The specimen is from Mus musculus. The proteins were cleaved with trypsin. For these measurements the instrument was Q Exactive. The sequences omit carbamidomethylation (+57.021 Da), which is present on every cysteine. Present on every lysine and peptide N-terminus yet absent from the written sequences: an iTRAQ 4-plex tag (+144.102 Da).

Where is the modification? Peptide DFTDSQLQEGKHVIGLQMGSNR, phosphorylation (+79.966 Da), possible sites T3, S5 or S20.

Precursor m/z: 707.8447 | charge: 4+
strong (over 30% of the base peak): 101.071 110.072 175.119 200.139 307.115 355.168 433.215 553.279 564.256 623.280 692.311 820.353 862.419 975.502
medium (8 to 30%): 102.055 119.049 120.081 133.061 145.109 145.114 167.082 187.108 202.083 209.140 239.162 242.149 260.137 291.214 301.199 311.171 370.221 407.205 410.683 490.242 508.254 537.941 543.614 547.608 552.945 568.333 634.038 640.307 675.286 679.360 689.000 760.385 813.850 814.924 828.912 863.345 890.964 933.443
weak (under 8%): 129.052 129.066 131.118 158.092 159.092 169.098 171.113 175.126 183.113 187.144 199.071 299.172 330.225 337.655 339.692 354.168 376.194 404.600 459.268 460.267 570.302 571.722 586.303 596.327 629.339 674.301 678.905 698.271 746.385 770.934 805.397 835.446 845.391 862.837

The observation of b3 at 508.254 and b4 at 623.280 is consistent with S5 and inconsistent with T3. Ion(s) y5 at 564.256, y8 at 862.419 and y9 at 975.502: match for S5, no match for S20. The modification sits at S5, so the peptide is DFTDS(+79.97)QLQEGKHVIGLQMGSNR.

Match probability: 99%
Assigned peaks:
y1 175.119
y3 376.194
y4 433.215
y5 564.256
y6 692.311
y7 805.397
y8 862.419
y9 975.502
y13(2+) 770.934
y14(2+) 835.446
b1 260.137
b2 407.205
b3 508.254
b4 623.280
y1-17 158.092
y6-18 674.301
y6-17 675.286
y6-18(2+) 337.655
y8-17 845.391
y15-17(2+) 890.964
b3-18 490.242
b6-98 820.353
b7-98 933.443
b11-98(2+) 760.385
b12-98(2+) 828.912
IG internal 171.113
SN internal 202.083
QL internal 242.149
GLQ internal 299.172
GK internal 330.225
EGK internal 459.268
EGKH internal 596.327
imm Q 101.071
imm E 102.055
imm H 110.072
imm F 120.081
cleaved tag 145.109